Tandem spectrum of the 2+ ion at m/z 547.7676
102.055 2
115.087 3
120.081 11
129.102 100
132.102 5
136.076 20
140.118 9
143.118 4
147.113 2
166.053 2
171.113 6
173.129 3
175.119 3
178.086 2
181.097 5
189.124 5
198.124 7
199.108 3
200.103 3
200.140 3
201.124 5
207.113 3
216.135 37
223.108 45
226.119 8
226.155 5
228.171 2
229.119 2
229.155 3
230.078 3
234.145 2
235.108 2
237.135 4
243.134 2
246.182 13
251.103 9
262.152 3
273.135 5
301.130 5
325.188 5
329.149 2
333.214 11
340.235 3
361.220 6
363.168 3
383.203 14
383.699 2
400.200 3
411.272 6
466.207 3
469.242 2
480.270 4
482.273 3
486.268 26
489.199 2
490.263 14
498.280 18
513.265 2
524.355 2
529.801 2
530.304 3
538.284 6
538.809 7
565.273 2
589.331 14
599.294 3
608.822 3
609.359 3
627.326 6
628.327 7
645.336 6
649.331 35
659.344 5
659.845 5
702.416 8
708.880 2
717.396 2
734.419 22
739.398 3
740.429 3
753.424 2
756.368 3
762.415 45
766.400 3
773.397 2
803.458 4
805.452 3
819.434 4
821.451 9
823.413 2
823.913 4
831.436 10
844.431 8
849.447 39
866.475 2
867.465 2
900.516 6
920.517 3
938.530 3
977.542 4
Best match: SYAQYVHNL
Confidence: probable
Calculated mass: 1093.5193 Da
Error: +1.3 ppm
Protein: Large ribosomal subunit protein mL48 (MRPL48, Q96GC5)
Explained peaks:
132.10	y1
136.08	imm Y
223.11	a2
229.12	y2-NH3
251.10	b2
383.20	y3
482.27	y4
645.34	y5
756.37	y6-NH3
773.40	y6
844.43	y7
Further peaks fit a co-eluting peptide: RLTDYISKV, charge 2, m/z 547.81; its peaks: y2 246.18, y3 333.21, b4 486.27, y5 609.36, b5 649.33, b6 762.42, b7 849.45, b8 977.54

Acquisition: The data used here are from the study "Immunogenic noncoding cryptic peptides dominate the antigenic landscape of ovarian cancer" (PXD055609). Organism(s): Homo sapiens. Experimental condition: clinical group: metastatic ovarian cancer; extract: HLA class I immunopeptidome. The peptides were measured without protease digestion. Spectra from Orbitrap Eclipse, fragmentation method HCD.